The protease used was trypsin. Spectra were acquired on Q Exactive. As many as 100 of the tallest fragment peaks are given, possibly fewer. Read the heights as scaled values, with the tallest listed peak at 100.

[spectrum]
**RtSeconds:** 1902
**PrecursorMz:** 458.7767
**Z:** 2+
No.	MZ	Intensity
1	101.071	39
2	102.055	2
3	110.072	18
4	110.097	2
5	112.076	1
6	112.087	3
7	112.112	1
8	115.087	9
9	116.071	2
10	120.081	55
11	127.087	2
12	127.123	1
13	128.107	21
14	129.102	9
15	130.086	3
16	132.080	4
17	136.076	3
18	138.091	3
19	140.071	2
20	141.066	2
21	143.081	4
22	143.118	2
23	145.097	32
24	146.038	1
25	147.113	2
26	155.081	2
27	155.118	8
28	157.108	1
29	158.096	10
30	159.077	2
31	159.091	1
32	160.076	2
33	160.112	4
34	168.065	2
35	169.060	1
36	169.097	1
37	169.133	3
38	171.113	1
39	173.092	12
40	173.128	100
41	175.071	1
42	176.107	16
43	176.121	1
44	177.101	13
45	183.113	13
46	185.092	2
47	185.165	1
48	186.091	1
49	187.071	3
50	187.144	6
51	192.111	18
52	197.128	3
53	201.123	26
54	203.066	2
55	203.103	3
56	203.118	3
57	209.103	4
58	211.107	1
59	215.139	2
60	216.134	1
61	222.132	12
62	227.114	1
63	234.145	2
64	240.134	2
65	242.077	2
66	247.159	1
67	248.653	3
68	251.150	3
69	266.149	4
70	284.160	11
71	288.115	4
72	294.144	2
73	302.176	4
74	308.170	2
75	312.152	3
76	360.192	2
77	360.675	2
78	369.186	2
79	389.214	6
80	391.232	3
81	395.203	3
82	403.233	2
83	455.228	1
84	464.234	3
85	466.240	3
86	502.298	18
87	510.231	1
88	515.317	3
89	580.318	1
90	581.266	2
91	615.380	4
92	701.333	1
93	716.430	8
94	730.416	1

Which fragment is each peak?
- 112.087: immonium R-NH3
- 157.108: y1-H2O
- 173.128: a2
- 183.113: b2-H2O
- 201.123: b2
- 284.160: b3-H2O
- 389.214: y3
- 502.298: y4
- 615.380: y5
- 716.430: y6

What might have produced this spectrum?
VTTIIVDR
Reliability: confident

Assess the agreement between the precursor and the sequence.
The mass error is -0.1 ppm, as the calculated m/z is 458.7767.

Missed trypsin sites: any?
There are none.

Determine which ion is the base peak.
At m/z 173.128: a2, corresponding to the first 2 residues (VT), charge 1+, minus CO.